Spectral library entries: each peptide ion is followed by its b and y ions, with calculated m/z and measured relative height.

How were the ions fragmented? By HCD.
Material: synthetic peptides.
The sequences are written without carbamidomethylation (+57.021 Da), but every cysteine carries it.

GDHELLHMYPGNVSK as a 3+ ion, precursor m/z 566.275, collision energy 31
147.113 151 y1
173.056 15 b2
234.145 242 y2
301.169 117 y6++
310.115 108 b3
333.213 37 y3
382.701 33 y7++
401.696 968 b7++
439.157 104 b4
447.256 16 y4
448.221 11 y8++
467.216 490 b8++
504.278 71 y5
516.750 144 y9++
548.748 255 b9++
552.241 170 b5
573.292 37 y10++
597.274 36 b10++
601.330 999 y6
625.785 69 b11++
629.834 43 y11++
665.325 230 b6
682.806 211 b12++
694.356 135 y12++
732.340 59 b13++
762.885 58 y13++
764.394 330 y7
775.856 15 b14++
802.384 154 b7
895.434 188 y8
933.425 73 b8
1032.493 19 y9
1096.488 87 b9
1364.605 10 b12

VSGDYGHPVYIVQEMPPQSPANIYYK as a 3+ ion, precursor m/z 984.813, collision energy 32
147.113 164 y1
187.108 80 b2
310.176 191 y2
473.239 97 y3
538.246 101 b10++
590.803 125 y10++
594.788 115 b11++
639.330 999 y11++
708.351 80 b13++
716.300 299 b7
772.873 76 b14++
813.353 68 b8
868.456 270 y7
912.421 157 b9
955.488 190 y8
1075.484 301 b10
1083.547 49 y9
1180.600 316 y10
1188.568 407 b11
1277.652 837 y11
1287.637 270 b12
1415.695 51 b13
1544.738 166 b14
1675.778 92 b15

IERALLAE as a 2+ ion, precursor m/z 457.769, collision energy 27
148.060 736 y1
219.098 589 y2
243.134 19 b2
292.182 51 b5++
332.182 24 y3
348.724 28 b6++
384.242 13 b7++
399.235 41 b3
445.266 3 y4
470.272 66 b4
583.356 468 b5
672.404 81 y6
696.440 999 b6
767.477 726 b7
801.446 94 y7

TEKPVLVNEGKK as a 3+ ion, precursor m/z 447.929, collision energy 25
147.113 131 y1
231.098 155 b2
278.160 27 b5++
288.161 128 y5++
332.229 162 y3
334.703 119 b6++
337.695 186 y6++
359.193 31 b3
384.237 89 b7++
394.237 72 y7++
441.258 29 b8++
456.245 12 b4
461.272 154 y4
492.298 294 y9++
505.779 15 b9++
555.314 289 b5
556.345 432 y10++
575.315 999 y5
598.338 13 b11++
620.867 83 y11++
668.398 782 b6
674.383 383 y6
767.466 96 b7
787.467 93 y7
881.509 18 b8
983.588 32 y9

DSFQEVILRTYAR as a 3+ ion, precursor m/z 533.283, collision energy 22
175.119 8 y1
203.066 185 b2
246.156 6 y2
333.688 41 y5++
350.135 39 b3
390.230 65 y6++
409.219 6 y3
446.772 160 y7++
478.193 44 b4
496.306 213 y8++
510.267 37 y4
544.790 18 b9++
560.827 677 y9++
607.236 31 b5
624.857 999 y10++
698.391 631 y11++
706.304 20 b6
741.907 18 y12++
819.388 7 b7
932.472 6 b8

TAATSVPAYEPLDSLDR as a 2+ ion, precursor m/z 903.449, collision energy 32
173.092 91 b2
175.119 60 y1
244.129 75 b3
290.146 5 y2
345.177 41 b4
403.230 7 y3
432.209 24 b5
490.262 148 y4
531.277 26 b6
605.289 13 y5
638.314 53 y11++
687.849 6 y12++
815.426 152 y7
944.468 42 y8
1107.532 47 y9
1178.569 32 y10
1275.622 999 y11
1374.690 38 y12
1461.722 35 y13
1562.770 11 y14

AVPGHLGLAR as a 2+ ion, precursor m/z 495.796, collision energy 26
171.113 40 b2
175.119 9 y1
333.706 80 y6++
359.240 2 y3
362.217 20 y7++
410.743 999 y8++
416.262 47 y4
460.277 11 y9++
462.246 2 b5
529.346 37 y5
575.330 3 b6
666.405 11 y6
723.426 22 y7
820.479 169 y8

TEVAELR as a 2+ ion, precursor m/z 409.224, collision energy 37
175.119 536 y1
231.098 693 b2
244.645 7 y4++
288.203 999 y2
294.179 2 y5++
330.166 17 b3
417.246 139 y3
488.283 508 y4
587.351 614 y5
716.394 80 y6

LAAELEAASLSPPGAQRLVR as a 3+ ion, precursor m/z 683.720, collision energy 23
175.119 23 y1
185.128 415 b2
256.166 183 b3
385.208 370 b4
448.775 12 y8++
497.301 575 y9++
498.292 229 b5
540.817 524 y10++
597.359 284 y11++
627.335 155 b6
640.875 713 y12++
676.394 805 y13++
698.372 144 b7
711.912 883 y14++
769.409 111 b8
776.434 999 y15++
832.976 559 y16++
856.441 37 b9
888.486 28 b18++
897.497 260 y17++
933.016 611 y18++
968.534 155 y19++
969.525 58 b10
1056.557 44 b11